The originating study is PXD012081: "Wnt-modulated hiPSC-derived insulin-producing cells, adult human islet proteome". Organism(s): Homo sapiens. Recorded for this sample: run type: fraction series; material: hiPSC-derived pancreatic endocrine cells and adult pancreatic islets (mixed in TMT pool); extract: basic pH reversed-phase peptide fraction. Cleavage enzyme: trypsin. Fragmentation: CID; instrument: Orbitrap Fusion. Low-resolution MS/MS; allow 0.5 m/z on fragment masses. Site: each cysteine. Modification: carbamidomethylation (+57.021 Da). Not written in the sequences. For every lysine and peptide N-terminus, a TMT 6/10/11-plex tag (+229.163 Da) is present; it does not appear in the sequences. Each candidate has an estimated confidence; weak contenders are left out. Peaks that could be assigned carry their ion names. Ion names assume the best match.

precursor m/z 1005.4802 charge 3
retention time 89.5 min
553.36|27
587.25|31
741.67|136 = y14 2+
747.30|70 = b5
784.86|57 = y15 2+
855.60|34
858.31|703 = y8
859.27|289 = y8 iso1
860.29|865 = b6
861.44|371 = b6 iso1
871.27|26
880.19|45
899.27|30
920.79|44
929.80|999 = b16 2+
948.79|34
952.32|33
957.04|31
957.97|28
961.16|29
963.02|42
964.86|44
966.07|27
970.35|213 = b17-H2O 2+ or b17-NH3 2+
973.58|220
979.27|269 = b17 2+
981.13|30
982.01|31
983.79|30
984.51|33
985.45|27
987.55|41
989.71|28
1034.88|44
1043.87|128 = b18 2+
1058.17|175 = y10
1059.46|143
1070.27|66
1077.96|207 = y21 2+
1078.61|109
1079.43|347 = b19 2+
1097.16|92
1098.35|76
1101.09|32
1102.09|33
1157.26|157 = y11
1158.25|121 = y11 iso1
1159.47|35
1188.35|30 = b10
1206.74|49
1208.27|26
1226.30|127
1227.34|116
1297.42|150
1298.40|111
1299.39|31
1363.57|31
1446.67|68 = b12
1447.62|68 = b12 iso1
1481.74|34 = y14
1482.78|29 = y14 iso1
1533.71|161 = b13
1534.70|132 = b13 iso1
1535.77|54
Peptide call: LSDSDIPGSSEESPQVVEAPGTESDPR (90%)
Modified residues: only the fixed ones
Formula: C122[13C]4H201N32[15N]O52
Calculated monoisotopic mass: 3013.4203 Da
Error: -0.5 ppm
Source protein: Rho guanine nucleotide exchange factor 18 (ARHGEF18, Q6ZSZ5)
Position in protein: 953-979
Organism: Homo sapiens
Precursor neutral mass: 3013.419 Da